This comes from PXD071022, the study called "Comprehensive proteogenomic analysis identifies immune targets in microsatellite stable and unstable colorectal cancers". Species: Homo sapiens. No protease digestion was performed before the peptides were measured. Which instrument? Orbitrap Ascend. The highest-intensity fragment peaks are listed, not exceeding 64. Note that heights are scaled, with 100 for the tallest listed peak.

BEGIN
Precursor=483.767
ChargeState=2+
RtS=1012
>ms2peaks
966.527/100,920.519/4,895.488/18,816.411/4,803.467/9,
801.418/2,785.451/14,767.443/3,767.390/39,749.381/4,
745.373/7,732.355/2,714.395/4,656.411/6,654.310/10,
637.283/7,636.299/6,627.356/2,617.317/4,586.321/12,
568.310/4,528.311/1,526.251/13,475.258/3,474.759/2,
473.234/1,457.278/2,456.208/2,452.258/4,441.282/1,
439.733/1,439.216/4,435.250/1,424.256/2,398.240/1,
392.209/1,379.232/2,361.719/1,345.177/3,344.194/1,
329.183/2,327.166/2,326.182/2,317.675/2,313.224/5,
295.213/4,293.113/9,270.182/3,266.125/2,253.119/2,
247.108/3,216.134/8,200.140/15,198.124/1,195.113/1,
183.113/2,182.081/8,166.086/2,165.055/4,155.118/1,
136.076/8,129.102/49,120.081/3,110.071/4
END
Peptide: AKLQSKEY
Match confidence: 99%
Other contenders: none
Theoretical neutral mass: 965.5182 Da; Intensity explained: 69%; Backbone bonds with an ion: 7 of 7; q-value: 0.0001; Protein's organism: Homo sapiens; Residues the ladder does not order: none
Explained peaks: y1 +Y (182.081), y3 +KE (439.216), y4 +S (526.251), y5 +Q (654.310), y6 +L (767.390), y7 +K (895.488), b2 +AK (200.140), b3 +L (313.224), b4 +Q (441.282), b5 +S (528.311), b6 +K (656.411), b7 +E (785.451), y2-H2O (293.113), y5-H2O (636.299), y5-NH3 (637.283), y6-H2O (749.381), y7-NH3^2+ (439.733), b2-NH3 (183.113), b3-H2O (295.213), b4-NH3 (424.256), b7-H2O (767.443), parent-H2O^2+ (474.759), parent-NH3^2+ (475.258), parent (966.527), internal SK-H2O (198.124), internal SK (216.134), internal QSK-H2O (326.182), internal SKE-H2O (327.166), internal LQS (329.183), internal QSK (344.194), internal SKE (345.177), internal KLQS (457.278), internal QSKE (473.234), immonium Y (136.076)